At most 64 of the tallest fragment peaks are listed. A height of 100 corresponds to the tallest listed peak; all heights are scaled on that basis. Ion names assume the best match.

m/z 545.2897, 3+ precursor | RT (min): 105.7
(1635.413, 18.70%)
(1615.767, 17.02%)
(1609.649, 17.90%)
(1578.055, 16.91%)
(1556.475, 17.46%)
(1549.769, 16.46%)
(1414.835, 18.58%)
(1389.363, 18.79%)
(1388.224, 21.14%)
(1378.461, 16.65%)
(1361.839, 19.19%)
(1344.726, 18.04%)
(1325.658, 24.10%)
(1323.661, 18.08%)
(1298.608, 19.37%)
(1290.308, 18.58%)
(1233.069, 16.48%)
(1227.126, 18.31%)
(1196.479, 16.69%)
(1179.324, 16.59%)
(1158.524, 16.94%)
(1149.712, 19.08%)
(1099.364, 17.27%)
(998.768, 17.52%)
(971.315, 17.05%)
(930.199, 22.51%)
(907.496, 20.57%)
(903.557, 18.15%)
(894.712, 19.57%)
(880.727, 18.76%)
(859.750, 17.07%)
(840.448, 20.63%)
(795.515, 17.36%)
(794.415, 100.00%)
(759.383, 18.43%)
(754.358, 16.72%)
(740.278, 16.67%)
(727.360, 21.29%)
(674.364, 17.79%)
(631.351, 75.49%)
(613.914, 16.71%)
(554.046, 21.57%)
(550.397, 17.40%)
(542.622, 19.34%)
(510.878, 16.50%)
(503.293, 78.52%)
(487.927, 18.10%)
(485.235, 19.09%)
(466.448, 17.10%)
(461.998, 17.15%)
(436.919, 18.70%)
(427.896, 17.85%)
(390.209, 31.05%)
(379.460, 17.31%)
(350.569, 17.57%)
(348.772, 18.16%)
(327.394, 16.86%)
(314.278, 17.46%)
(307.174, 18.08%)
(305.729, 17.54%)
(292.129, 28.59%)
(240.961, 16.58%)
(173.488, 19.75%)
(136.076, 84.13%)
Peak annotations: {"y3 +QSR": 390.209, "y4 +L": 503.293, "y5 +Q": 631.351, "y6 +Y": 794.415, "y7 +L": 907.496, "b5": 485.235, "b7 +EL": 727.360, "b8 +L": 840.448, "y5-18^2": 307.174, "imm. Y": 136.076}
Proposed peptide: AGQVEELLYQLQSR [fairly high, 90%]
Modified residues: none; Elemental formula: C71H116N20O24; Mass error: +0.1 ppm; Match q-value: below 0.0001; Protein: Kinesin associated protein (KAP, Q5G8B9); Position in protein: 81-94; Neutral mass: 1632.847 Da; Order taken from the database: A1-E5, E6-L7, Q12-R14

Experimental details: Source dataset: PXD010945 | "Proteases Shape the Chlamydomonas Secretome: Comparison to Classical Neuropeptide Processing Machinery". The sample was taken from Chlamydomonas reinhardtii. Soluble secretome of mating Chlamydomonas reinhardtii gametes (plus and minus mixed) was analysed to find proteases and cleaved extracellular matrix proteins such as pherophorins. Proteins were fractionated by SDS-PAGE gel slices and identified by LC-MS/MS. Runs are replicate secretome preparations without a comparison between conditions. Conditions of this sample: material: soluble secretome of mating gametes; extract: SDS-PAGE gel slice, tryptic digest. Enzyme: trypsin. For these measurements the instrument was Orbitrap Fusion.